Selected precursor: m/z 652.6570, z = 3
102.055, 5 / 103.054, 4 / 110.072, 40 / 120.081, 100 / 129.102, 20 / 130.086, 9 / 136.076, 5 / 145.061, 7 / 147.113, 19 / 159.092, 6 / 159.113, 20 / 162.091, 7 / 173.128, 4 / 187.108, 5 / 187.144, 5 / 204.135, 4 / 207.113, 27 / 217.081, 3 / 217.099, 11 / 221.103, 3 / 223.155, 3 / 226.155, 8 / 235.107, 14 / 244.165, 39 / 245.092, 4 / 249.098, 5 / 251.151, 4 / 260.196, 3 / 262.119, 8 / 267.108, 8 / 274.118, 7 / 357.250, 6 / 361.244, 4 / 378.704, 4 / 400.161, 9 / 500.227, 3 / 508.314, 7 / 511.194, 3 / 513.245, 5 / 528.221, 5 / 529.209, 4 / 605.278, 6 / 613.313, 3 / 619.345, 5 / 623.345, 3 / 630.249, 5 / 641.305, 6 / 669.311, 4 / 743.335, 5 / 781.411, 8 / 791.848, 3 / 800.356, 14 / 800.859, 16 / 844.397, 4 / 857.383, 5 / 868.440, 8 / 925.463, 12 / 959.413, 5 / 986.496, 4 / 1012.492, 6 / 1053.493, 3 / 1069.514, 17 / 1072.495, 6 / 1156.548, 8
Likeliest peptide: FNEHLDTLTEHFDIPK - 0.99
Formula: C89H130N22O28 | Precursor error: +3.4 ppm | Explained intensity: 61% | Backbone bonds with an ion: 10 of 15 | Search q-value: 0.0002 | Protein match: GEO11163p1 (Dmel\CG15432, Q9VQZ5) | Position in protein: 98-113
Matched peaks: immonium F at 120.08, immonium H at 110.07, y2 at 244.17, y1-H2O at 129.10, y1 at 147.11, b13(2+) iso1 at 800.86, b13(2+) at 800.36, y1-NH3 at 130.09, internal-HFD at 400.16, internal-EH at 267.11, y2-H2O at 226.16, b2 at 262.12, y3 at 357.25, b5 at 641.31, immonium E at 102.06, internal-EH-H2O at 249.10, y5 at 619.35, b7 at 857.38, internal-HFDI at 513.25, b4 at 528.22, internal-HL at 251.15, y6(2+) at 378.70, b11(2+) at 669.31, b2-NH3 at 245.09, y8 at 986.50, b13-NH3(2+) at 791.85, a5 at 613.31, a4 at 500.23, internal-HL-CO at 223.16, b9-H2O at 1053.49, b4-NH3 at 511.19, internal-DT at 217.08

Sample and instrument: Taxon: Drosophila melanogaster. Protein cleavage by trypsin. Data were collected with HCD fragmentation on Q Exactive.